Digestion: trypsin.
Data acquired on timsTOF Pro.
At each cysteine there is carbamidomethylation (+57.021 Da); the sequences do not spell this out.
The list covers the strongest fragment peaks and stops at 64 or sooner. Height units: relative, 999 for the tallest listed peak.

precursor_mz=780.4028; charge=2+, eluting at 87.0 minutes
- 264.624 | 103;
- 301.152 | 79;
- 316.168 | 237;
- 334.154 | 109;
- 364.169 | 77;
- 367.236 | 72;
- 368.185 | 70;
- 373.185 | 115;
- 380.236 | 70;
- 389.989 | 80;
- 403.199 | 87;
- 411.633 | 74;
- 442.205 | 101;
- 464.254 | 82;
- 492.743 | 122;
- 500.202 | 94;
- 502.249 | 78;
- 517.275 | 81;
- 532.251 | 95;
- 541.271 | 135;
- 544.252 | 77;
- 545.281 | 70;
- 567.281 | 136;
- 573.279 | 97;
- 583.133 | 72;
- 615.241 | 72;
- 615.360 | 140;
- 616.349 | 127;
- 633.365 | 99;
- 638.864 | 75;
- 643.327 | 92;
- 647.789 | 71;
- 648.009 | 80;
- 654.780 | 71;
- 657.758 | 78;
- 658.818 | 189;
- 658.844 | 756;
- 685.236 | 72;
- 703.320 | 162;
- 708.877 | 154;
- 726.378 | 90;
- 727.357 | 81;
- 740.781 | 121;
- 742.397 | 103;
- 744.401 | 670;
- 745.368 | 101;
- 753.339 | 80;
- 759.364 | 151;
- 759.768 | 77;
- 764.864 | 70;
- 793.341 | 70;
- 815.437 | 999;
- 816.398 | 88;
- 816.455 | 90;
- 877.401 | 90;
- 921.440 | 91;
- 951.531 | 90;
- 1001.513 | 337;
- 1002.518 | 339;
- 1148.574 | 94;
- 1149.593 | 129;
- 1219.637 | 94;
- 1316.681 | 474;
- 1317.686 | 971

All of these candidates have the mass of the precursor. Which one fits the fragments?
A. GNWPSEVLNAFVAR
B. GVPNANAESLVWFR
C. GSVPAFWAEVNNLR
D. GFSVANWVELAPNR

GSVPAFWAEVNNLR, candidate C. Tally of matched b and y ions: 0 for A, 1 for B, 10 for C and 0 for D.

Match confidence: 0.99
Fragment annotation: 615.360 [y5] | 744.401 [y6] | 815.437 [y7] | 1001.513 [y8] | 1148.574 [y9] | 1219.637 [y10] | 1316.681 [y11] | 658.844 [y11^2] | 745.368 [b7] | 816.398 [b8] | 726.378 [y6-H2O] | 492.743 [y8-NH3^2] | 541.271 [b6-H2O] | 727.357 [b7-H2O] | 316.168 [int PAF] | 334.154 [int FW] | 502.249 [int PAFW] | 573.279 [int PAFWA] | 1002.518 [y8+i]